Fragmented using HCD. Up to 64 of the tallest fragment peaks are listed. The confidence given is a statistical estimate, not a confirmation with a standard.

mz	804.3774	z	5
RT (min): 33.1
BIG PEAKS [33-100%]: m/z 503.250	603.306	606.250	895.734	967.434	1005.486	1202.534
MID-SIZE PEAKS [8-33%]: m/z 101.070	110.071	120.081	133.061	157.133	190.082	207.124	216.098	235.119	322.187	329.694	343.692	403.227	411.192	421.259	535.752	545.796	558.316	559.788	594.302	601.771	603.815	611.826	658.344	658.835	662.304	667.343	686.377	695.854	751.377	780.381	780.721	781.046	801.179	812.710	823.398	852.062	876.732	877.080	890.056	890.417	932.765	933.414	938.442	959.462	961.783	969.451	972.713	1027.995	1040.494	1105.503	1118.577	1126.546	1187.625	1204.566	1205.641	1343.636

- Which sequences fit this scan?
  - AIHVHQFGDLSQGC[+57.0215]ESTGPHYNPLAVPHPQHPGDFGN (confident, 99%)

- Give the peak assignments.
  101.070 -> immonium Q; 110.071 -> immonium H; 120.081 -> immonium F; 133.061 -> y1; 157.133 -> a2; 190.082 -> y2; 207.124 -> internal PH-CO; 216.098 -> internal SQ; 235.119 -> internal PH; 322.187 -> b3; 343.692 -> b6++; 421.259 -> b4; 503.250 -> b9++; 558.316 -> b5; 559.788 -> b10++; 594.302 -> b11-H2O++; 601.771 -> y11++; 603.306 -> b11++; 606.250 -> y6; 658.835 -> b12-NH3++; 667.343 -> b12++; 686.377 -> b6; 695.854 -> b13++; 780.381 -> y22+++; 780.721 -> y22+++ isotope; 812.710 -> b22+++; 823.398 -> y23+++; 876.732 -> y24+++; 895.734 -> y25+++; 967.434 -> y27+++; 1005.486 -> b9; 1105.503 -> y10; 1118.577 -> b10; 1126.546 -> y21++; 1202.534 -> y11

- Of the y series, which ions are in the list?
  y1, y2, y6, y10, y11, y21, y22, y23, y24, y25 and y27.

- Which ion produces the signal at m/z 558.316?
  m/z 558.316 is b5: the first 5 residues (AIHVH), charge 1+.

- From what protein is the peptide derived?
  Extracellular superoxide dismutase [Cu-Zn] (SOD3, P08294), residues 112 to 148.